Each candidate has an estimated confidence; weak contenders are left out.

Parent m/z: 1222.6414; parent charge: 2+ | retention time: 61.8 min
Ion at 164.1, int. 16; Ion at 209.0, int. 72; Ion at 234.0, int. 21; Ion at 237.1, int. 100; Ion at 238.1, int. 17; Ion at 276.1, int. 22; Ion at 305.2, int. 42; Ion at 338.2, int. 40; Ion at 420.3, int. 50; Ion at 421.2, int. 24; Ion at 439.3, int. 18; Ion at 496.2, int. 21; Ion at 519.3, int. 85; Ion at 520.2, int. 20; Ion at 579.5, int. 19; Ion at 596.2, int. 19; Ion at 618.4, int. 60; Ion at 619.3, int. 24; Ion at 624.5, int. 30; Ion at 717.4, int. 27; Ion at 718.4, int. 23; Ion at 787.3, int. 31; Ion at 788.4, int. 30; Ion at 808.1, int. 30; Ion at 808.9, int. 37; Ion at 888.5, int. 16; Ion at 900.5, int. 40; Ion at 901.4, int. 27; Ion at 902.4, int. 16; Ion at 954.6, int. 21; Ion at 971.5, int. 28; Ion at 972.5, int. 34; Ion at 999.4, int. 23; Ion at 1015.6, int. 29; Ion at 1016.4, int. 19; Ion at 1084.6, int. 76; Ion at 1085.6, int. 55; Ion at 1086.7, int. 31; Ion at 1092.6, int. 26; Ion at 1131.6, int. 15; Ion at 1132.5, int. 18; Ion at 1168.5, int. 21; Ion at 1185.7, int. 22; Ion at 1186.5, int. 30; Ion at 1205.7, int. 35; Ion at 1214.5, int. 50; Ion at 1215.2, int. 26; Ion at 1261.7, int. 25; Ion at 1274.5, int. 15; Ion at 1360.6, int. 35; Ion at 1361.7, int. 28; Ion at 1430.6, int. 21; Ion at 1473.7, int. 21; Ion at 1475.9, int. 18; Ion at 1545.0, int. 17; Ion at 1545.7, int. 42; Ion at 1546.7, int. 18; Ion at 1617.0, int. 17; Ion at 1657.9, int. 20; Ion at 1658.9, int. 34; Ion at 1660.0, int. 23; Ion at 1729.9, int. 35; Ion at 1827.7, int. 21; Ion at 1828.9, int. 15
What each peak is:
y3 +ASK 305.2
y4 +D 420.3
y5 +V 519.3
y6 +V 618.4
y7 +V 717.4
y10 +QGL 1015.6
y13 +TED 1360.6
y14 +L 1473.7
y16 +LA 1657.9
b2 +HV 237.1
b3 +T 338.2
b4 +T 439.3
b5 +G 496.2
b6 +Q 624.5
b7 +Y 787.3
b8 +L 900.5
b9 +A 971.5
b10 +L 1084.6
b11 +T 1185.7
b15++ 808.1
b11-NH3 1168.5
a2 209.0
b9-NH3 or b18-H2O++ 954.6
p-NH3++ 1214.5
y5 M+1 520.2
y6 M+1 619.3
b8 M+1 901.4
y10 M+1 1016.4
b10 M+1 1085.6
y13 M+1 1361.7
Leading candidate: HVTTGQYLALTEDQGLVVVDASK
Reliability: high
Mass error: +3.6 ppm
Backbone bonds with an ion: 17 of 22
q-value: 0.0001
From protein: Ryanodine receptor 1 (RYR1, P21817)
Position in protein: 283-305
Organism: Homo sapiens
Order not fixed by the main ion series: H1-V2, E12-D13, Q14-G15, A21-K23

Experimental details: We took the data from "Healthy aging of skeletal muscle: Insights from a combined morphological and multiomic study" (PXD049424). The sample comes from Homo sapiens. Conditions of this sample: material: skeletal muscle biopsy; clinical group: healthy (no neuromuscular disorder); extract: whole tissue protein lysate, tryptic digest. The protease used was trypsin. Fragmentation was carried out by HCD, with Orbitrap Fusion Lumos as the instrument. The fragment scans are low resolution (about ±0.5 m/z).